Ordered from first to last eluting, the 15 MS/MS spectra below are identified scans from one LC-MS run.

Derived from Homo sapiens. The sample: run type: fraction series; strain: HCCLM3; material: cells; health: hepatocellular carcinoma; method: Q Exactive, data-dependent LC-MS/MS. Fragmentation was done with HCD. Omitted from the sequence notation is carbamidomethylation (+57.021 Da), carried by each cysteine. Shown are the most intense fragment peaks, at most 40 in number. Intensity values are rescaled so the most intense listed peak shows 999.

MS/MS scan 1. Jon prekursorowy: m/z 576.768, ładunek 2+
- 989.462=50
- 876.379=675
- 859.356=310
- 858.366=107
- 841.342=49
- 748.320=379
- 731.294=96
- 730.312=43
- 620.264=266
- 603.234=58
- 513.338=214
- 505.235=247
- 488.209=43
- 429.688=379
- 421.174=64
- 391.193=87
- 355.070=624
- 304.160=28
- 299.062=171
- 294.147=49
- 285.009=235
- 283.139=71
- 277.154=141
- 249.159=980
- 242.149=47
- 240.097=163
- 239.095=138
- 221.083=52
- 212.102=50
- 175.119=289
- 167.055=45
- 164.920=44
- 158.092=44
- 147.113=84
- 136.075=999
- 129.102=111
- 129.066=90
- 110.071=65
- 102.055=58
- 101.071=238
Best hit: YIQQDNSER
Est. probability: 0.99
Explained intensity: 71%
Fragment ions: 136.075: Imm-Y; 249.159: a2; 876.379: y7; 429.688: y7-H2O++; 748.320: y6; 859.356: y7-NH3; 175.119: y1; 620.264: y5; 505.235: y4; 101.071: Imm-Q; 277.154: b2; 858.366: y7-H2O; 731.294: y6-NH3; 391.193: y3; 102.055: Imm-E; 603.234: y5-NH3; 989.462: y8; 242.149: int. IQ; 158.092: y1-NH3; 488.209: y4-NH3; 730.312: y6-H2O; 304.160: y2

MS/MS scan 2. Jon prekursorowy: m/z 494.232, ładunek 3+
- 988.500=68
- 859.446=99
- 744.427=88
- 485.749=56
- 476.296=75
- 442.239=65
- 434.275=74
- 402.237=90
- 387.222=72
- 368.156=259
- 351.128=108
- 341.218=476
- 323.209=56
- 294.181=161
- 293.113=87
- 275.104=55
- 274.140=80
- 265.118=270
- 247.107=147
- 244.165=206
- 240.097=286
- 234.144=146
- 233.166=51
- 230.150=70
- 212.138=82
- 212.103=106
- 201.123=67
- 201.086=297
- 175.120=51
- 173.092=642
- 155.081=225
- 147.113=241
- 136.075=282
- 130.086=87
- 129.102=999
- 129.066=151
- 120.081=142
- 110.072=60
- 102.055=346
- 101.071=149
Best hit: AEEYEDSSTKPPK
Est. probability: 0.99
Explained intensity: 56%
Fragment ions: 129.102: y1-H2O; 173.092: a2; 341.218: y3; 102.055: Imm-E; 201.086: b2; 136.075: Imm-Y; 147.113: y1; 244.165: y2; 859.446: y8; 744.427: y7; 130.086: y1-NH3; 988.500: y9; 323.209: y3-H2O; 485.749: y9-H2O++

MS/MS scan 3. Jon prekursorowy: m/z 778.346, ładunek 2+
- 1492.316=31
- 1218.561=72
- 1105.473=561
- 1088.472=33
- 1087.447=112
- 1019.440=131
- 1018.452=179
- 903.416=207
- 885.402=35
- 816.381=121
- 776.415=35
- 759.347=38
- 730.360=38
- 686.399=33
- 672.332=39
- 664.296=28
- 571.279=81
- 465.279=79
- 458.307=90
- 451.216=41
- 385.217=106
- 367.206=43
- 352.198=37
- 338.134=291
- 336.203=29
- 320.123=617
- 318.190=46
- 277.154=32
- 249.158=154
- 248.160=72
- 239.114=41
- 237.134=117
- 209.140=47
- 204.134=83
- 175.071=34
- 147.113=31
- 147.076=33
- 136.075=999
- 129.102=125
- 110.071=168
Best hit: SSYLSDSGSTGEHTK
Est. probability: 0.99
Explained intensity: 82%
Fragment ions: 136.075: Imm-Y; 320.123: b3-H2O; 1105.473: y11; 338.134: b3; 903.416: y9; 1018.452: y10; 110.071: Imm-H; 249.158: int. YL-CO; 129.102: y1-H2O; 816.381: y8; 1087.447: y11-H2O; 385.217: y3; 571.279: y5; 248.160: y2; 1218.561: y12; 367.206: y3-H2O; 451.216: b4; 239.114: int. HT; 672.332: y6; 885.402: y9-H2O; 175.071: b2; 147.076: a2; 277.154: int. YL; 147.113: y1

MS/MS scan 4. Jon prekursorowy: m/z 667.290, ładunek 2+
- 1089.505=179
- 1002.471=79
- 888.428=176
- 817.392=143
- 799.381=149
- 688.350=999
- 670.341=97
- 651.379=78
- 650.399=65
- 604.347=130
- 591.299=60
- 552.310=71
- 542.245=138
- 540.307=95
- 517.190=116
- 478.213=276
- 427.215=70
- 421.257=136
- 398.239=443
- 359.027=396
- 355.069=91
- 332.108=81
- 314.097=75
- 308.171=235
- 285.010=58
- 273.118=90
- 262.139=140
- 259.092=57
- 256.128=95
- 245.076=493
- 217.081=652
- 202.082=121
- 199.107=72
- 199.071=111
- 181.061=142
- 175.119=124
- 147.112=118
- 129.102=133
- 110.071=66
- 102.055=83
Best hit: DESNAEPLSEDK
Est. probability: 0.99
Explained intensity: 64%
Fragment ions: 688.350: y6; 217.081: a2; 245.076: b2; 478.213: y4; 1089.505: y10; 888.428: y8; 799.381: y7-H2O; 817.392: y7; 262.139: y2; 542.245: int. PLSED; 129.102: y1-H2O; 202.082: int. SN; 147.112: y1; 517.190: b5; 670.341: y6-H2O; 273.118: int. SNA; 102.055: Imm-E; 332.108: b3; 1002.471: y9; 314.097: b3-H2O; 427.215: int. EPLS; 591.299: y5

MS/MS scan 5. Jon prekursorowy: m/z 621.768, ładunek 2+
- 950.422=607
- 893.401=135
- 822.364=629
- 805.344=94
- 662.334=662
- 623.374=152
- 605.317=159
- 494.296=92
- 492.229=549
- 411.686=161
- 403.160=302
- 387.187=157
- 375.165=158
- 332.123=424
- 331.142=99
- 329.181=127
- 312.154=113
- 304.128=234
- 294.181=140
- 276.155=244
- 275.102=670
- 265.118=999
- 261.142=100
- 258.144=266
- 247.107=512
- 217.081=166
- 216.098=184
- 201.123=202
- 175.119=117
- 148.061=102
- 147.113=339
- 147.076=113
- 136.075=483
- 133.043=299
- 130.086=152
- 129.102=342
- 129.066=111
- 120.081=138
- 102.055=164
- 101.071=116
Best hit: EYGACGLSEEK
Est. probability: 0.99
Explained intensity: 79%
Fragment ions: 265.118: a2; 275.102: b2-H2O; 662.334: y6; 822.364: y7; 950.422: y9; 492.229: y4; 136.075: Imm-Y; 332.123: b3-H2O; 129.102: y1-H2O; 147.113: y1; 403.160: b4-H2O; 133.043: Imm-C(cam); 258.144: y2-H2O; 276.155: y2; 201.123: int. LS; 217.081: int. SE; 102.055: a1; 411.686: y7++; 605.317: y5; 387.187: y3-H2O; 130.086: y1-NH3; 893.401: y8; 101.071: int. GA-CO; 129.066: int. GA; 331.142: int. CGL; 805.344: y7-NH3

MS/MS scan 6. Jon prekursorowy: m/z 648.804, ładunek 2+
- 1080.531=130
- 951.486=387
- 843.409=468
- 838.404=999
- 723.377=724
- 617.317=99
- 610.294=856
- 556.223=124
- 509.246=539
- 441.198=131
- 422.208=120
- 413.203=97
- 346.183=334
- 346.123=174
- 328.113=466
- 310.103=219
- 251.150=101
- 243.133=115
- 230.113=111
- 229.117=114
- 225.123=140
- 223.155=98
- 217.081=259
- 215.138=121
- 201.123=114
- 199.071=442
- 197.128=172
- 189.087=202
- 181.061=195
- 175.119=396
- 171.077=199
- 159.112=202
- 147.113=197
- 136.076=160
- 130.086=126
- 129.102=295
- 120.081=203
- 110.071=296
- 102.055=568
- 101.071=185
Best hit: ESELDLTYGNR
Est. probability: 0.99
Explained intensity: 70%
Fragment ions: 838.404: y7; 610.294: y5; 723.377: y6; 102.055: a1; 509.246: y4; 328.113: b3-H2O; 199.071: b2-H2O; 175.119: y1; 951.486: y8; 346.183: y3; 217.081: b2; 189.087: a2; 346.123: b3; 197.128: int. LT-H2O; 136.076: Imm-Y; 225.123: int. EL-H2O; 441.198: b4-H2O; 1080.531: y9; 556.223: b5-H2O; 215.138: int. LT; 243.133: int. EL; 229.117: int. LD; 201.123: int. LD-CO

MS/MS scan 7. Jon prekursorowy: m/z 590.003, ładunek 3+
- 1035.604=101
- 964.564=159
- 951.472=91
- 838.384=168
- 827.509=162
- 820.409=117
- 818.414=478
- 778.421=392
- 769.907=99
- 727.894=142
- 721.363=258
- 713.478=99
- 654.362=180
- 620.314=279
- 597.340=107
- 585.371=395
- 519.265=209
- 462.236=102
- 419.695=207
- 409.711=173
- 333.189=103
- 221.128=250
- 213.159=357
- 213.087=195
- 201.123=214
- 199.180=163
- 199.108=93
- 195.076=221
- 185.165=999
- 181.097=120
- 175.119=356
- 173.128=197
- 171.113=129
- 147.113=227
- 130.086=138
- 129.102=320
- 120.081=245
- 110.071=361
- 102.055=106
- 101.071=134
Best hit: LVTFNSAAHNKPSLIR
Est. probability: 0.90
Explained intensity: 54%
Fragment ions: 185.165: a2; 585.371: y5; 778.421: y14++; 110.071: Imm-H; 213.159: b2; 175.119: y1; 120.081: Imm-F; 201.123: int. VT; 519.265: b10-H2O++; 173.128: int. VT-CO; 654.362: y12++; 827.509: y7; 964.564: y8; 727.894: y13++; 597.340: y11++; 462.236: b9-H2O++; 1035.604: y9; 769.907: y14-NH3++

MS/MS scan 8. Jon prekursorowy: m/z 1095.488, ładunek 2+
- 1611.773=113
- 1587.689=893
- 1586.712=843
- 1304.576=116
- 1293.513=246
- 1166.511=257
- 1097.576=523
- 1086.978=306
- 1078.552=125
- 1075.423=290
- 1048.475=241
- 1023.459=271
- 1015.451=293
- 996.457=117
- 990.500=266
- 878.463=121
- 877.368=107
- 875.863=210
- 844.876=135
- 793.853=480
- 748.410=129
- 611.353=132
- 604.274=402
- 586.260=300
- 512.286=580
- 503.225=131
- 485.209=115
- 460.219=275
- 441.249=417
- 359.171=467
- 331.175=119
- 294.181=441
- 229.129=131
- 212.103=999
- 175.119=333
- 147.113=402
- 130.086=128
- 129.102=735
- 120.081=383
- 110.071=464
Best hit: GSPNFTPGEHCEEHVAFFK
Est. probability: 0.99
Explained intensity: 64%
Fragment ions: 212.103: int. PN; 1586.712: y13; 129.102: y1-H2O; 512.286: y4; 793.853: y13++; 359.171: int. PNF; 110.071: Imm-H; 294.181: y2; 441.249: y3; 147.113: y1; 604.274: b6; 120.081: Imm-F; 1086.978: prec-NH3++; 586.260: b6-H2O; 460.219: int. PNFT; 1023.459: y17++; 611.353: y5; 503.225: b5; 748.410: y6; 130.086: y1-NH3; 485.209: b5-H2O

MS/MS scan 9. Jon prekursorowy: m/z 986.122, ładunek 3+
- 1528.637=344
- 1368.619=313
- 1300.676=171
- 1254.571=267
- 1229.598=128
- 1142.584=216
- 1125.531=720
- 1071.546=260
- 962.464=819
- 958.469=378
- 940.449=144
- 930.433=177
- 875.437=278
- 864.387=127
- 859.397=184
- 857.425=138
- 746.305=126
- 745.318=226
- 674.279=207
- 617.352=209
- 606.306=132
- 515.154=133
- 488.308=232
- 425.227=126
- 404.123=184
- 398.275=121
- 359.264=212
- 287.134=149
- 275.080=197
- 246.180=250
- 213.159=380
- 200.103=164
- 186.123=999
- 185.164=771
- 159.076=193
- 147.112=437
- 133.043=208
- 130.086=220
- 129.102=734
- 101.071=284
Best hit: LVGKPSDCTLASAQCNEYSEEEELVK
Est. probability: 0.99
Explained intensity: 90%
Fragment ions: 186.123: int. GK; 962.464: y8; 185.164: a2; 129.102: y1-H2O; 1125.531: y9; 147.112: y1; 213.159: b2; 958.469: b9; 1528.637: y12; 1368.619: y11; 101.071: Imm-Q; 875.437: y7; 1254.571: y10; 1071.546: b10; 246.180: y2; 488.308: y4; 130.086: y1-NH3; 1142.584: b11; 359.264: y3; 617.352: y5; 133.043: Imm-C(cam); 674.279: int. PSDCTL; 275.080: int. CN; 159.076: int. AS; 404.123: int. CNE; 200.103: int. AQ; 287.134: int. SAQ; 940.449: b9-H2O; 857.425: b8; 606.306: b12-H2O++; 1229.598: b12; 864.387: y14++; 398.275: b4

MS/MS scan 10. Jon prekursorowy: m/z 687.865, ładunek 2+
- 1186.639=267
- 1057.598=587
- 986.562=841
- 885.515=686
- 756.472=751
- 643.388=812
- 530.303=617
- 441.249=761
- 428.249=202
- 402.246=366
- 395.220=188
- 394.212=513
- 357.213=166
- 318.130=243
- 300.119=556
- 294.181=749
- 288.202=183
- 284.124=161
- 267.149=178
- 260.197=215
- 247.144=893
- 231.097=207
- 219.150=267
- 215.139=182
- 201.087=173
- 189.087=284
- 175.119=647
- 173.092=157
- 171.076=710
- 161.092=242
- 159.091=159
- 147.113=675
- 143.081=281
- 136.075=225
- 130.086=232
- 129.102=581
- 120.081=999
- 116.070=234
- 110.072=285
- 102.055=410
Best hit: STEATELLQNIR
Est. probability: 0.99
Explained intensity: 52%
Fragment ions: 986.562: y8; 643.388: y5; 756.472: y6; 171.076: b2-H2O; 885.515: y7; 175.119: y1; 530.303: y4; 1057.598: y9; 300.119: b3-H2O; 102.055: Imm-E; 402.246: y3; 189.087: b2; 1186.639: y10; 318.130: b3; 161.092: a2; 231.097: int. TE; 288.202: y2; 201.087: int. EA; 173.092: int. AT

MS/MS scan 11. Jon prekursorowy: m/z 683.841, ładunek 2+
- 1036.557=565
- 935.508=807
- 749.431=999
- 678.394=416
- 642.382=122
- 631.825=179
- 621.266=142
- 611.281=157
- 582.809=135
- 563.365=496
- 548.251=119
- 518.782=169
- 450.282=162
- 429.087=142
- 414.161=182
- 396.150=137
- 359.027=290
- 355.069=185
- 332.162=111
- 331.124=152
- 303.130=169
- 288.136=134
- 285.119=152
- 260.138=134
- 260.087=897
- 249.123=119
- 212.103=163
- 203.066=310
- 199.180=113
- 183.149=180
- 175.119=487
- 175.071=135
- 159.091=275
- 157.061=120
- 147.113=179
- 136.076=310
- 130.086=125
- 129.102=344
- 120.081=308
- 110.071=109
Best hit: SDGATWADIFKR
Est. probability: 0.99
Explained intensity: 66%
Fragment ions: 749.431: y6; 260.087: b3; 935.508: y7; 1036.557: y8; 563.365: y4; 175.119: y1; 678.394: y5; 203.066: b2; 120.081: Imm-F; 159.091: Imm-W; 414.161: b5-H2O; 303.130: a4; 518.782: y8++; 450.282: y3; 331.124: b4; 175.071: a2; 582.809: y10++; 260.138: int. TW-CO; 288.136: int. TW

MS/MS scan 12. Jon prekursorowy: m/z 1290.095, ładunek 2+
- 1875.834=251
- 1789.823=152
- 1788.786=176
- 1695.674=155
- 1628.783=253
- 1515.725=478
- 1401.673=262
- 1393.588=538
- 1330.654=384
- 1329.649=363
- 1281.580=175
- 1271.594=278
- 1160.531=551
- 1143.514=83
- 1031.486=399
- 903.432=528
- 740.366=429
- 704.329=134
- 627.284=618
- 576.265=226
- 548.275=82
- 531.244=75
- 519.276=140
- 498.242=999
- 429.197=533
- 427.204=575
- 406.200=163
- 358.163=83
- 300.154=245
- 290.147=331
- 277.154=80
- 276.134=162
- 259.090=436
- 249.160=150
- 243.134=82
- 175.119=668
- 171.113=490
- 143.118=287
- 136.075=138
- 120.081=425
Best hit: AVEEFQSCLNLQEQYLEAHDR
Est. probability: 0.99
Explained intensity: 80%
Fragment ions: 498.242: y4; 175.119: y1; 627.284: y5; 427.204: y3; 1160.531: y9; 429.197: b4; 903.432: y7; 171.113: b2; 1515.725: y12; 259.090: int. EE; 740.366: y6; 120.081: Imm-F; 1031.486: y8; 290.147: y2; 143.118: a2; 1401.673: y11; 1628.783: y13; 300.154: b3; 576.265: b5; 1281.580: prec-NH3++; 406.200: int. YLE; 276.134: int. FQ; 249.160: int. YL-CO; 136.075: Imm-Y; 704.329: b6; 1143.514: y9-NH3; 358.163: int. VEE; 548.275: a5; 243.134: int. LE; 277.154: int. YL

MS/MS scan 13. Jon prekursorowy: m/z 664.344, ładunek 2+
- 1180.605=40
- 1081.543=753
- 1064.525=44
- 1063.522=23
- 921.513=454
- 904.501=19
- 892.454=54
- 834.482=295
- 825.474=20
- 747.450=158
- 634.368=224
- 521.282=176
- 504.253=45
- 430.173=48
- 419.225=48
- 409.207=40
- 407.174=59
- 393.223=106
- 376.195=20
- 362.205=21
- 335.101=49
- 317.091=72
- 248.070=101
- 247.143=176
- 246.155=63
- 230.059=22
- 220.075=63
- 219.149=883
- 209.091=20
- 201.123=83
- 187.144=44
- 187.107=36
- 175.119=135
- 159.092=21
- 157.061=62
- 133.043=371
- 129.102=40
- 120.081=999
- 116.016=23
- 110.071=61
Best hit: FVCSSLLQFAR
Est. probability: 0.99
Explained intensity: 90%
Fragment ions: 120.081: Imm-F; 219.149: a2; 1081.543: y9; 921.513: y8; 133.043: Imm-C(cam); 834.482: y7; 634.368: y5; 247.143: b2; 521.282: y4; 747.450: y6; 175.119: y1; 393.223: y3; 248.070: int. CS; 201.123: int. SL; 317.091: int. CSS-H2O; 220.075: int. CS-CO; 246.155: y2; 407.174: b3; 335.101: int. CSS; 504.253: y4-NH3; 1064.525: b9-H2O; 1180.605: y10; 230.059: int. CS-H2O; 376.195: y3-NH3

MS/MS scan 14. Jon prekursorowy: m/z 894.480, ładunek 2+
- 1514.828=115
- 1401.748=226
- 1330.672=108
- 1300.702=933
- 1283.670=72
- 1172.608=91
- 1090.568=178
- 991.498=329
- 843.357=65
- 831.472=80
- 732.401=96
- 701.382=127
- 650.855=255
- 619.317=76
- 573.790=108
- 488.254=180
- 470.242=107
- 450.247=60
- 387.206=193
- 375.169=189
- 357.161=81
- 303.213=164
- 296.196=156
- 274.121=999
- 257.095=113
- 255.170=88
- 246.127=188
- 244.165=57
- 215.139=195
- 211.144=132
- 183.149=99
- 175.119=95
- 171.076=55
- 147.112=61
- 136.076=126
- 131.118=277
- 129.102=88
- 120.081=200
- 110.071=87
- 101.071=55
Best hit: LCITPLVCVLNSDRK
Est. probability: 0.99
Explained intensity: 75%
Fragment ions: 274.121: b2; 1300.702: y11; 991.498: y8; 650.855: y11++; 1401.748: y12; 215.139: int. IT; 387.206: b3; 375.169: int. CIT; 246.127: a2; 488.254: b4; 1090.568: y9; 303.213: y2; 211.144: int. PL; 701.382: y12++; 1514.828: y13; 470.242: b4-H2O; 183.149: int. PL-CO; 732.401: y6; 129.102: y1-H2O; 357.161: int. CIT-H2O; 831.472: y7; 619.317: y5; 1283.670: b11; 147.112: y1

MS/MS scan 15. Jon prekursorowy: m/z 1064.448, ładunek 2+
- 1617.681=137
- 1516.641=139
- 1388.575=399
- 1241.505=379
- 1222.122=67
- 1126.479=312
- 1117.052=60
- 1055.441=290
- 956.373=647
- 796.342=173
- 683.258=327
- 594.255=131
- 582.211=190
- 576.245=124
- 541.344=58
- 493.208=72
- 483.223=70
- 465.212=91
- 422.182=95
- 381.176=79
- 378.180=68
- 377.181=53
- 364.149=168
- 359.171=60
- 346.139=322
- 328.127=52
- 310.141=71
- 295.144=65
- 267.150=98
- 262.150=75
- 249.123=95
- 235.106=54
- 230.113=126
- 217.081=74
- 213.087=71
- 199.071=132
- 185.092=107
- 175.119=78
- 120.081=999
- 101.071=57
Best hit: ESFFTQFDAVCLTCCSR
Est. probability: 0.99
Explained intensity: 87%
Fragment ions: 120.081: Imm-F; 956.373: y7; 1388.575: y11; 1241.505: y10; 683.258: y5; 346.139: b3-H2O; 1126.479: y9; 1055.441: y8; 582.211: y4; 796.342: y6; 364.149: b3; 1516.641: y12; 1617.681: y13; 199.071: b2-H2O; 594.255: b5-H2O; 230.113: int. TQ; 267.150: int. FF-CO; 422.182: y3; 249.123: int. FT; 175.119: y1; 262.150: y2; 217.081: b2; 493.208: b4-H2O; 483.223: int. SFFT; 295.144: int. FF; 359.171: int. FTQ-H2O; 101.071: Imm-Q; 235.106: int. SF; 377.181: int. FTQ